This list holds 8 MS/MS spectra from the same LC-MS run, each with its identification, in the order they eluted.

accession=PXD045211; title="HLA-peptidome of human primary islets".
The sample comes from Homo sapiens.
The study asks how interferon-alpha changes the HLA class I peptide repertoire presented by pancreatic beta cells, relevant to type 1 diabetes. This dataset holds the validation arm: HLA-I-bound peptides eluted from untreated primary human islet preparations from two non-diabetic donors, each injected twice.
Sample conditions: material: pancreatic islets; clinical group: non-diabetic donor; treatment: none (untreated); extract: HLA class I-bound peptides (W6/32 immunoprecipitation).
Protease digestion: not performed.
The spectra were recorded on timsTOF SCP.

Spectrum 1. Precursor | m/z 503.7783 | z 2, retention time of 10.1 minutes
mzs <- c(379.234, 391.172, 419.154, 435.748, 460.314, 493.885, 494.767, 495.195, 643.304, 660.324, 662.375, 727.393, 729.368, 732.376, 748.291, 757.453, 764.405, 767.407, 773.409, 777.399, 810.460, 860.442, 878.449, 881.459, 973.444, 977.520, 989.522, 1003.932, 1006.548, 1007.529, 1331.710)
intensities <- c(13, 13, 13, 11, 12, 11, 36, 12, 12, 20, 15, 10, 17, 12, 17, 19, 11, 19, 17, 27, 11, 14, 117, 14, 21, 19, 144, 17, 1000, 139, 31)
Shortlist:
- KTDSDIISK [fairly high]
Modifications: none
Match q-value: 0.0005
Matched peaks: 460.31 y4 | 662.38 y6 | 777.40 y7 | 878.45 y8 | 660.32 b6 | 773.41 b7 | 860.44 b8 | 643.30 b6-NH3 | 494.77 precursor-H2O(2+) | 1006.55 precursor

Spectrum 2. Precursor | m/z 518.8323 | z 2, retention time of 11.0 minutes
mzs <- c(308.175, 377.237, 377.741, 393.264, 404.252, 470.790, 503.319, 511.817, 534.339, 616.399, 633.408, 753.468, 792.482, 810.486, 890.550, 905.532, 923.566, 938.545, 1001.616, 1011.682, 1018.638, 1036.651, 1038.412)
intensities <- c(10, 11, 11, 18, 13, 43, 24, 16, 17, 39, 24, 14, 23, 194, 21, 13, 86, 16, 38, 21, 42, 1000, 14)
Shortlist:
- LLGHLVKEK [high]
Modifications: none
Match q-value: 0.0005
Matched peaks: 404.25 y3 | 503.32 y4 | 616.40 y5 | 753.47 y6 | 377.24 y6(2+) | 810.49 y7 | 923.57 y8 | 534.34 b5 | 633.41 b6 | 890.55 b8 | 792.48 y7-H2O | 1036.65 precursor | 308.18 LGH internal

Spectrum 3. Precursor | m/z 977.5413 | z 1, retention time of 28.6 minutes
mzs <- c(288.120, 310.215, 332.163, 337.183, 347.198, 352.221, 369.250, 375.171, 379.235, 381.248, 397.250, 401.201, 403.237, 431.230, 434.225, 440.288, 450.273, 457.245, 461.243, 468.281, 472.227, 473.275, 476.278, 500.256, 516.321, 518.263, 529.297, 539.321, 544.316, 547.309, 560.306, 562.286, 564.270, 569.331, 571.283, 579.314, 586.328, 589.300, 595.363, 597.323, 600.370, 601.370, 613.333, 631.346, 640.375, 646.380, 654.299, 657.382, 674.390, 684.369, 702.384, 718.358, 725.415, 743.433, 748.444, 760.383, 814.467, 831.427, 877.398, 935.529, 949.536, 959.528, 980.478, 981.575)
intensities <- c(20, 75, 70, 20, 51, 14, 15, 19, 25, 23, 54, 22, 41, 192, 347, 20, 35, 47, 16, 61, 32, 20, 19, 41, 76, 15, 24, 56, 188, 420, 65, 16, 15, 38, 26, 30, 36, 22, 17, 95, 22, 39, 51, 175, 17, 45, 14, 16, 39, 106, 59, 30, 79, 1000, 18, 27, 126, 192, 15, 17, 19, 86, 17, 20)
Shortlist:
- YAPVISAEK [high]
Modifications: none
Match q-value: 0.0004
Matched peaks: 347.20 y3 | 434.23 y4 | 547.31 y5 | 646.38 y6 | 743.43 y7 | 814.47 y8 | 332.16 b3 | 431.23 b4 | 544.32 b5 | 631.35 b6 | 702.38 b7 | 831.43 b8 | 529.30 y5-H2O | 725.42 y7-H2O | 613.33 b6-H2O | 684.37 b7-H2O | 403.24 a4 | 516.32 a5 | 674.39 a7 | 959.53 precursor-H2O | 288.12 SAE internal | 310.22 PVI internal | 381.25 APVI internal | 397.25 PVIS internal | 401.20 ISAE internal | 468.28 PVISA internal | 597.32 PVISAE internal

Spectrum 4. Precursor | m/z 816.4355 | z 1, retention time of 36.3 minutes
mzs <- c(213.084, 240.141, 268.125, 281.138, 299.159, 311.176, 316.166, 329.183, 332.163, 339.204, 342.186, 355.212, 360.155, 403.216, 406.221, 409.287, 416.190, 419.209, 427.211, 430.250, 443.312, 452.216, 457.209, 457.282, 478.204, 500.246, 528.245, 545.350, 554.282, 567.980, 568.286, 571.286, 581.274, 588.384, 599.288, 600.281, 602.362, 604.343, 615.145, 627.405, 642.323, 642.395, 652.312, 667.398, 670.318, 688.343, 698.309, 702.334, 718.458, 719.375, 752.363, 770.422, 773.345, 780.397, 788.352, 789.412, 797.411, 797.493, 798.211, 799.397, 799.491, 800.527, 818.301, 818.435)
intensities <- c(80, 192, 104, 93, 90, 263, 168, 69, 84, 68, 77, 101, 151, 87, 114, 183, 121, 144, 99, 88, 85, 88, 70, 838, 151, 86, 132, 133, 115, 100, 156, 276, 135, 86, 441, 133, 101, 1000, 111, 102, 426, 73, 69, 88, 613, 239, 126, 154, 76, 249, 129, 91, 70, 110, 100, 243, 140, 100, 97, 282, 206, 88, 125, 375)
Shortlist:
- PDFPAAAK [high]
Modifications: none
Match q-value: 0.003
Matched peaks: 457.28 y5 | 604.34 y6 | 719.38 y7 | 213.08 b2 | 360.16 b3 | 457.21 b4 | 528.25 b5 | 599.29 b6 | 670.32 b7 | 702.33 y7-NH3 | 581.27 b6-H2O | 652.31 b7-H2O | 332.16 a3 | 500.25 a5 | 571.29 a6 | 642.32 a7 | 799.40 precursor-NH3 | 311.18 PAAA internal | 316.17 FPA internal | 600.28 b6 13C

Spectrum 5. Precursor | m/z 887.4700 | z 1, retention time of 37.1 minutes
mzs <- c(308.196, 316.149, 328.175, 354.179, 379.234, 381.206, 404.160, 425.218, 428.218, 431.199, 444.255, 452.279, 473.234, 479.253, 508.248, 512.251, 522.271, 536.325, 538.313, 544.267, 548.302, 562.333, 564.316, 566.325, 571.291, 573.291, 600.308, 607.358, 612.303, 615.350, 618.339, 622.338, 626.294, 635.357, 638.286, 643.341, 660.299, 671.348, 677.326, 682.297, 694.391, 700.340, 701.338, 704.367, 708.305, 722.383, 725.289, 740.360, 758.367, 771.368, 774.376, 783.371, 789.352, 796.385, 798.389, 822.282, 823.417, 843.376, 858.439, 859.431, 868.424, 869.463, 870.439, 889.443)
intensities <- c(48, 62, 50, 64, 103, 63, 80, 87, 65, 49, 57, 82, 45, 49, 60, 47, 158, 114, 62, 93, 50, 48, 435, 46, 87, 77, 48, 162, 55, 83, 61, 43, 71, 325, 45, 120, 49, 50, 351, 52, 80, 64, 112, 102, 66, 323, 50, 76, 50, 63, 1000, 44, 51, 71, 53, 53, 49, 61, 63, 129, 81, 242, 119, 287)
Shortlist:
- LPPAGQASF [high]
Modifications: none
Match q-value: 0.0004
Matched peaks: 677.33 y7 | 774.38 y8 | 308.20 b3 | 379.23 b4 | 564.32 b6 | 635.36 b7 | 722.38 b8 | 660.30 y7-NH3 | 704.37 b8-H2O | 536.33 a6 | 607.36 a7 | 694.39 a8 | 869.46 precursor-H2O | 870.44 precursor-NH3 | 354.18 PAGQ internal | 425.22 PAGQA internal | 512.25 PAGQAS internal | 522.27 PPAGQA internal

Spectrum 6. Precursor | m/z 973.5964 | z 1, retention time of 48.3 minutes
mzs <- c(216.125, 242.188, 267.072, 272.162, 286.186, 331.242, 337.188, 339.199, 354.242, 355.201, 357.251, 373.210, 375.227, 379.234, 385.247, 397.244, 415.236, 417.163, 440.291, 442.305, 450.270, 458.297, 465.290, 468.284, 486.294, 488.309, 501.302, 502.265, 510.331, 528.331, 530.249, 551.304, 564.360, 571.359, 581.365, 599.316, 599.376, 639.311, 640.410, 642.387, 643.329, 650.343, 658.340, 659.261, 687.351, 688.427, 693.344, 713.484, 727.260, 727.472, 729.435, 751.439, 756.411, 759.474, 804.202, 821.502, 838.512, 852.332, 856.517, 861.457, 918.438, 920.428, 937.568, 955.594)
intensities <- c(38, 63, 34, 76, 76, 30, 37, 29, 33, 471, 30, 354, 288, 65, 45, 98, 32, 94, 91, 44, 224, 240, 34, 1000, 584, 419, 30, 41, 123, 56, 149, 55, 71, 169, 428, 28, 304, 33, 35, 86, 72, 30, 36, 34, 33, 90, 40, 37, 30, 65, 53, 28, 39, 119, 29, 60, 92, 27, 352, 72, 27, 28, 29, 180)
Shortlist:
- TLASIIKEV [high]
Modifications: none
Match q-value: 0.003
Matched peaks: 375.23 y3 | 488.31 y4 | 688.43 y6 | 759.47 y7 | 373.21 b4 | 486.29 b5 | 599.38 b6 | 727.47 b7 | 856.52 b8 | 355.20 b4-H2O | 468.28 b5-H2O | 581.37 b6-H2O | 838.51 b8-H2O | 458.30 a5 | 955.59 precursor-H2O | 242.19 IK internal | 272.16 LAS internal | 385.25 LASI internal | 442.31 SIIK internal

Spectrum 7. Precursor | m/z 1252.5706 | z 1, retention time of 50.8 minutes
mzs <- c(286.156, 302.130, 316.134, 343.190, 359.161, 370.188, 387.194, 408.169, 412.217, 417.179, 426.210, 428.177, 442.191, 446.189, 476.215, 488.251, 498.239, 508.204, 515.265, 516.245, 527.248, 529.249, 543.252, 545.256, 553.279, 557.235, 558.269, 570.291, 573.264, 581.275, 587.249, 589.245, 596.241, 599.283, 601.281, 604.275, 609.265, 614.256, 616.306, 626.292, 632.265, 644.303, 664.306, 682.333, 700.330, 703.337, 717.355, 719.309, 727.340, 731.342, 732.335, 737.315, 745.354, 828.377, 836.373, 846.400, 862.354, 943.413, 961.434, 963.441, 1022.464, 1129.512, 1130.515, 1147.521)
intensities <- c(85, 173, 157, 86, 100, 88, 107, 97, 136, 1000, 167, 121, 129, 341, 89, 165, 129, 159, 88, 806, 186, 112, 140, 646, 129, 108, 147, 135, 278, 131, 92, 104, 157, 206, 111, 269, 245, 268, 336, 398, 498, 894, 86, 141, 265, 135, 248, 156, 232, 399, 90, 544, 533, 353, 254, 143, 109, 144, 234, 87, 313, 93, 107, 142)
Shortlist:
- TEWVGATTDWS [high]
Modifications: none
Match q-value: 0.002
Matched peaks: 508.20 y4 | 609.27 y5 | 737.32 y7 | 836.37 y8 | 1022.46 y9 | 417.18 b3 | 516.25 b4 | 573.26 b5 | 644.30 b6 | 745.35 b7 | 846.40 b8 | 961.43 b9 | 1147.52 b10 | 719.31 y7-H2O | 626.29 b6-H2O | 727.34 b7-H2O | 828.38 b8-H2O | 943.41 b9-H2O | 1129.51 b10-H2O | 488.25 a4 | 616.31 a6 | 717.36 a7 | 286.16 WV internal | 316.13 EW internal | 1130.52 b10-H2O 13C

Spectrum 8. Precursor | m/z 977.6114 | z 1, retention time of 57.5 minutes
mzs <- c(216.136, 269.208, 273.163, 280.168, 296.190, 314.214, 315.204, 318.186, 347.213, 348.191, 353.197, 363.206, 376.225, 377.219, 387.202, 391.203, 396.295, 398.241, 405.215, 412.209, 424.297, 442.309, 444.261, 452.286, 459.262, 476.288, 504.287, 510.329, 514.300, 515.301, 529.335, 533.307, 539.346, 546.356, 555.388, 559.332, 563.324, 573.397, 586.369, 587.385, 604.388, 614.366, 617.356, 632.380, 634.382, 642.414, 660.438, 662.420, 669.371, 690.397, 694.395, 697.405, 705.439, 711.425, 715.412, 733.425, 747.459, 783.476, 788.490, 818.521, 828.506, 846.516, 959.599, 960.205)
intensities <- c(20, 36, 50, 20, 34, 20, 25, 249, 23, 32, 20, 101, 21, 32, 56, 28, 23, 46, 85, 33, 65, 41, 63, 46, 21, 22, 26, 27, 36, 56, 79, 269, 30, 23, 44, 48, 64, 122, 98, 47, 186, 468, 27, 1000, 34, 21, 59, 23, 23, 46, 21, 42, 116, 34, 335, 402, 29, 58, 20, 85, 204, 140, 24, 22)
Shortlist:
- GLFSKVTLI [high]
Modifications: none
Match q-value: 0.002
Matched peaks: 573.40 y5 | 660.44 y6 | 318.19 b3 | 405.22 b4 | 533.31 b5 | 632.38 b6 | 733.43 b7 | 846.52 b8 | 555.39 y5-H2O | 642.41 y6-H2O | 387.20 b4-H2O | 515.30 b5-H2O | 614.37 b6-H2O | 715.41 b7-H2O | 828.51 b8-H2O | 377.22 a4 | 604.39 a6 | 705.44 a7 | 818.52 a8 | 959.60 precursor-H2O | 216.14 SK internal | 314.21 VTL internal | 315.20 SKV internal | 348.19 LFS internal | 363.21 FSK internal | 442.31 KVTL internal | 476.29 LFSK internal